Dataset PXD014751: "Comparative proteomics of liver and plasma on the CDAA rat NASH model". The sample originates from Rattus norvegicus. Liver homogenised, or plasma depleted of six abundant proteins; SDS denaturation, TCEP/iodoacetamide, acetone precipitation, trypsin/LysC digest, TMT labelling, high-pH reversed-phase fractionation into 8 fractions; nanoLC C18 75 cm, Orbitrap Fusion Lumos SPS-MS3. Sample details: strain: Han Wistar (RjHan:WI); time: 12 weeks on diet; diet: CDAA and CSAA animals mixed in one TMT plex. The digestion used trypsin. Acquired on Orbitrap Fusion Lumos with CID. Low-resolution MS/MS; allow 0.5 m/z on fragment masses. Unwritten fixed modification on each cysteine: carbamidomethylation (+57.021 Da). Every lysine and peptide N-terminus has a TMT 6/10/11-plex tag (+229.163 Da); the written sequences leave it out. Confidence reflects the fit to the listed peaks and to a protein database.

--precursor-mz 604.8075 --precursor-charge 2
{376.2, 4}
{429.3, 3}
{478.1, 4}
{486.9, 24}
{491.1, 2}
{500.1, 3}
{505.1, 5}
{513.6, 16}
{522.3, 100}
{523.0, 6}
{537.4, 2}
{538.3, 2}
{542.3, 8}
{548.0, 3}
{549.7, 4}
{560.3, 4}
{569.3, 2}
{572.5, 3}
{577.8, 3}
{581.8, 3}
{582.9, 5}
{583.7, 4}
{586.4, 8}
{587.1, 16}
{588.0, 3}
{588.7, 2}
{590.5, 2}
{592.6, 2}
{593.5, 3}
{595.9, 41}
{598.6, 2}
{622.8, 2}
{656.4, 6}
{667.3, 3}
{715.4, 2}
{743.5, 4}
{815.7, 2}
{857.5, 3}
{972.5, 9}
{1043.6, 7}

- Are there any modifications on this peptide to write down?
  No.

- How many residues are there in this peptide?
  Length: 10 residues.

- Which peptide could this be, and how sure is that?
  AGALNSNDAF (high, 99%)

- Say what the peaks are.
  - 595.9: precursor-H2O(2+)
- 972.5: b(8)
- 542.3: b(4)
- 1043.6: b(9)
- 656.4: b(5)
- 743.5: b(6)
- 857.5: b(7)
- 429.3: b(3)
- 667.3: y(6)

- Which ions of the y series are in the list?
  y6.

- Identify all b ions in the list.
  b3, b4, b5, b6, b7, b8 and b9.